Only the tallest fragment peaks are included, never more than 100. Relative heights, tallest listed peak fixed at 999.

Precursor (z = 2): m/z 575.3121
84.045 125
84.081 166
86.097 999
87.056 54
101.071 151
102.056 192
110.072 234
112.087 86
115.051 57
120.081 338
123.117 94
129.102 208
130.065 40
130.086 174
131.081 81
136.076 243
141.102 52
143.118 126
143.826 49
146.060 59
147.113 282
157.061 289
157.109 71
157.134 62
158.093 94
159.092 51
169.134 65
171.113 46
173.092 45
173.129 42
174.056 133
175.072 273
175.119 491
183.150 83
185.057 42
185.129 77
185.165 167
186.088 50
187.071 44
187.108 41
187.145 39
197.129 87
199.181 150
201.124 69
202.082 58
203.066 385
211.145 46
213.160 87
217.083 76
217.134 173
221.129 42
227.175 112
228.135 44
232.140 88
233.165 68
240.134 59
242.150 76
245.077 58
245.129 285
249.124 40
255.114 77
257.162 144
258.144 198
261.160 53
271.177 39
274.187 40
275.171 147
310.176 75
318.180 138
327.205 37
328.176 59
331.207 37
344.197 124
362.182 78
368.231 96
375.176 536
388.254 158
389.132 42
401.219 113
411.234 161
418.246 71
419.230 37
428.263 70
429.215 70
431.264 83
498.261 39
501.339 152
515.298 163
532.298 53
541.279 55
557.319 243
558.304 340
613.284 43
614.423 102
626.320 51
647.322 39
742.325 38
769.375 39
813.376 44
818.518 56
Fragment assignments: y1 147.113, y2 275.171, y3 388.254, y4 501.339, y5 614.423, y7 818.518, b2 203.066, b4 389.132, y1-H2O 129.102, y1-NH3 130.086, y2-H2O 257.162, y2-NH3 258.144, b2-H2O 185.057, a2 175.072, internal GFI 318.180, internal GFIL 431.264, imm. E-H2O 84.045, imm. K-NH3 84.081, imm. L/I 86.097, imm. Q 101.071, imm. E 102.056, imm. F 120.081
Best candidate: SDEGFILIQK
Conf.: high
Runners-up: none found
Mods: none
Molecular formula: C52H84N12O17
Calculated mass: 1148.6077 Da
Matched intensity: 37%
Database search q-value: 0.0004
From protein: BRO1 domain-containing protein (ego-2, H8ESG1)
Protein positions: 505-514
Taxon: Caenorhabditis elegans
Residues whose order the peaks leave open: S1-D2

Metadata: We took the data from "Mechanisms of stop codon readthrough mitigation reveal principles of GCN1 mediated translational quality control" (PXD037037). Organisms in this study: Caenorhabditis elegans and Homo sapiens. The proteins underwent trypsin digestion. Fragmentation was carried out by HCD, with Q Exactive HF as the instrument.